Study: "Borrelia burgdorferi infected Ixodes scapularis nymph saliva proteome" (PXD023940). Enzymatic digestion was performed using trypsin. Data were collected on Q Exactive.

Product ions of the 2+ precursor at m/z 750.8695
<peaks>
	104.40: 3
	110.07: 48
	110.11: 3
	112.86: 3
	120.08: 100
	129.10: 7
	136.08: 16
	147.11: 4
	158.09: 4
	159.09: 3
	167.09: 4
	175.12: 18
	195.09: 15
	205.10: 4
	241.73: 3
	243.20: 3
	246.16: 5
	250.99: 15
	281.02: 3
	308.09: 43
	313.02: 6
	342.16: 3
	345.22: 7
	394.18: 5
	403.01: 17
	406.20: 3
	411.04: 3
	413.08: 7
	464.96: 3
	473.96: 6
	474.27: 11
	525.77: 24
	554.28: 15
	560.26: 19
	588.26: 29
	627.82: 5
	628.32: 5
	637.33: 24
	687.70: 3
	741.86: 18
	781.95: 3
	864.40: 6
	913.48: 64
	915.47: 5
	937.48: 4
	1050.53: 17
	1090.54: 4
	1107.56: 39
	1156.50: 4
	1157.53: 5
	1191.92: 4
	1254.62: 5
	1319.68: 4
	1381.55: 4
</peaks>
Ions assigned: 110.07 (Imm-H); 120.08 (Imm-F); 136.08 (Imm-Y); 158.09 (y1-NH3+); 167.09 (internal-GH-CO); 175.12 (y1+); 195.09 (internal-GH); 205.10 (internal-FG); 246.16 (y2+); 342.16 (internal-FGH); 345.22 (y3+); 394.18 (b3+); 406.20 (internal-LYE); 474.27 (y4+); 525.77 (y8++); 554.28 (y9++); 560.26 (a5+); 588.26 (b5+); 627.82 (y10++); 628.32 (y10++ iso1); 637.33 (y5+); 741.86 (parent-H2O++); 864.40 (b7+); 913.48 (y7+); 1050.53 (y8+); 1090.54 (y9-NH3+); 1107.56 (y9+); 1156.50 (b9+); 1254.62 (y10+)
Best candidate: (+27.99)-AFFGHYLYEVAR
Assignment confidence: high, 85%
Also possible: something unlisted (very low, 15%)
Modified residues: formylation on the N-terminus
Chemical formula: C73H97N17O18
Error: +3.1 ppm
Explained intensity: 76%
Cleavages seen: 9 of 11
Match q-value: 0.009
Measured neutral mass: 1499.724 Da
Order taken from the database: A1-F2, Y6-L7